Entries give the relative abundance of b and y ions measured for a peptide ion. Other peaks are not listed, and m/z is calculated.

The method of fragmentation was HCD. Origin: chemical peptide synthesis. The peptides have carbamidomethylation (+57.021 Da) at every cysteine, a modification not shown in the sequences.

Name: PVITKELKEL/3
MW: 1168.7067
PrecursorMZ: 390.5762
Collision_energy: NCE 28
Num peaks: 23
132.102 32 y1
197.128 100 b2
261.145 5 y2
270.181 5 b5 2+
310.213 26 b3
334.703 11 b6 2+
380.234 14 y6 2+
389.239 30 y3
391.245 20 b7 2+
411.260 16 b4
430.758 32 y7 2+
455.292 9 b8 2+
487.300 56 y8 2+
502.324 24 y4
519.813 12 b9 2+
536.834 39 y9 2+
539.355 5 b5
631.366 19 y5
668.398 3 b6
759.461 13 y6
781.482 3 b7
860.509 34 y7
973.593 2 y8

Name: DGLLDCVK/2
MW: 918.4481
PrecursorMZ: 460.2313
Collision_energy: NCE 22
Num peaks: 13
147.113 4 y1
173.056 7 b2
246.181 1 y2
286.140 37 b3
317.665 5 y5 2+
374.207 13 y6 2+
399.224 5 b4
402.718 2 y7 2+
406.212 5 y3
521.239 47 y4
634.323 100 y5
747.407 8 y6
804.428 1 y7

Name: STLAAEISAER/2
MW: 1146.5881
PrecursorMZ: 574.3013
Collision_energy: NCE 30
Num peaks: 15
175.119 7 y1
189.087 19 b2
302.171 20 b3
373.208 20 b4
375.199 10 y3
388.201 3 y7 2+
444.245 5 b5
462.231 35 y4
480.261 6 y9 2+
573.288 4 b6
575.315 39 y5
704.357 56 y6
775.394 100 y7
846.432 89 y8
959.516 29 y9

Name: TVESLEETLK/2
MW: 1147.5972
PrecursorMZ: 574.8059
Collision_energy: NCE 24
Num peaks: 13
147.113 2 y1
201.123 54 b2
330.166 9 b3
361.245 3 y3
417.198 2 b4
474.748 4 y8 2+
490.287 5 y4
524.282 3 y9 2+
619.330 11 y5
732.414 6 y6
819.446 27 y7
948.488 100 y8
1047.557 1 y9

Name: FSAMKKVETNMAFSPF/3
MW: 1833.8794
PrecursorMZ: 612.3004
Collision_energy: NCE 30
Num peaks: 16
166.086 14 y1
235.108 8 b2
263.139 100 y2
306.145 6 b3
437.185 2 b4
565.280 1 b5
568.792 3 b10 2+
634.312 5 b11 2+
669.831 11 b12 2+
693.375 1 b6
743.365 4 b13 2+
786.881 6 b14 2+
792.444 2 b7
921.486 2 b8
1136.577 2 b10
1338.654 2 b12

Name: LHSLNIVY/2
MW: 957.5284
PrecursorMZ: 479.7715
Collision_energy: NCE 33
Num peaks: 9
182.081 100 y1
251.150 18 b2
281.150 7 y2
283.158 3 b5 2+
338.182 10 b3
451.266 5 b4
565.309 70 b5
678.393 62 b6
777.462 5 b7

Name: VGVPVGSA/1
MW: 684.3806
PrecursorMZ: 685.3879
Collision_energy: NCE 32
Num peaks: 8
234.108 4 y3
256.166 2 b3
333.177 4 y4
353.218 11 b4
430.230 100 y5
452.287 4 b5
509.308 2 b6
529.298 4 y6

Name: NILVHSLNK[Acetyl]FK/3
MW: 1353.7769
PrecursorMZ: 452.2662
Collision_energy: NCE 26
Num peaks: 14
147.113 10 y1
228.134 16 b2
294.181 5 y2
341.218 1 b3
389.727 2 y6 2+
458.256 87 y7 2+
464.287 6 y3
507.790 54 y8 2+
564.332 100 y9 2+
578.330 18 y4
620.874 15 y10 2+
691.414 9 y5
778.446 35 y6
915.505 13 y7

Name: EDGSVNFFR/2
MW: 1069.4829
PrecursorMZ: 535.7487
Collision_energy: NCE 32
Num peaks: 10
175.119 6 y1
245.077 14 b2
302.098 6 b3
322.187 7 y2
389.130 4 b4
469.256 8 y3
583.299 31 y4
682.367 22 y5
769.399 39 y6
826.421 100 y7

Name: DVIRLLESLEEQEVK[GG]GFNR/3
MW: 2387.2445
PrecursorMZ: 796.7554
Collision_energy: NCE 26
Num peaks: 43
175.119 12 y1
215.103 3 b2
289.162 18 y2
328.187 2 b3
368.198 8 y5 2+
417.733 17 y6 2+
436.230 10 y3
463.769 5 b8 2+
482.254 8 y7 2+
484.288 4 b4
493.252 100 y4
520.311 4 b9 2+
546.283 10 y8 2+
584.832 12 b10 2+
597.372 3 b5
610.805 12 y9 2+
649.354 14 b11 2+
675.326 10 y10 2+
710.456 20 b6
713.383 8 b12 2+
731.868 3 y11 2+
735.390 63 y5
775.384 8 y12 2+
777.904 38 b13 2+
827.438 8 b14 2+
834.458 45 y6
839.499 34 b7
839.905 3 y13 2+
926.531 20 b8
948.507 21 b15 2+
963.501 32 y7
977.018 2 b16 2+
1039.615 28 b9
1050.552 3 b17 2+
1091.559 18 y8
1107.574 4 b18 2+
1168.657 33 b10
1220.602 9 y9
1297.700 20 b11
1349.644 5 y10
1425.758 11 b12
1554.801 7 b13
1653.869 6 b14

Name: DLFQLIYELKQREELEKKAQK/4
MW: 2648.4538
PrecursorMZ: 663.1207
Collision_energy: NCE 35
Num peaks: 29
138.089 4 y2 2+
147.113 24 y1
229.118 100 b2
275.171 12 y2
301.703 3 y5 2+
346.208 30 y3
376.187 13 b3
422.766 1 y7 2+
474.303 13 y4
504.245 4 b4
543.321 4 y13 3+
586.335 3 y14 3+
602.398 6 y5
617.329 1 b5
629.859 3 y10 2+
640.690 18 y15 3+
678.385 16 y16 3+
693.889 7 y11 2+
716.079 25 y17 3+
731.441 1 y6
757.936 9 y12 2+
758.765 9 y18 3+
807.788 16 y19 3+
814.478 13 y13 2+
844.525 3 y7
878.999 15 y14 2+
960.531 39 y15 2+
1017.073 18 y16 2+
1073.615 7 y17 2+

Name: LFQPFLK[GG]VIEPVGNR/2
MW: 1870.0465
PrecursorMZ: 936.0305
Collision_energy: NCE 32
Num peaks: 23
175.119 7 y1
261.160 26 b2
346.183 15 y3
389.218 22 b3
486.271 6 b4
542.305 90 y5
563.322 4 y9 2+
619.864 6 y10 2+
633.340 5 b5
671.347 45 y6
693.399 5 y11 2+
713.908 3 b11 2+
741.925 58 y12 2+
746.424 5 b6
784.431 65 y7
883.500 79 y8
988.561 4 b7
1087.630 2 b8
1125.637 62 y9
1200.714 3 b9
1238.722 30 y10
1385.790 16 y11
1482.843 100 y12

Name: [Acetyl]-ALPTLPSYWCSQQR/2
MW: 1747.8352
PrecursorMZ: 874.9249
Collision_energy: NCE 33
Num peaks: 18
175.119 7 y1
227.139 9 b2
324.192 6 b3
425.239 7 b4
431.236 2 y3
518.268 5 y4
606.267 10 y9 2+
662.809 4 y10 2+
678.299 10 y5
713.333 2 y11 2+
761.859 4 y12 2+
864.378 11 y6
1027.441 5 y7
1114.474 7 y8
1211.526 100 y9
1324.610 5 y10
1425.658 4 y11
1522.711 3 y12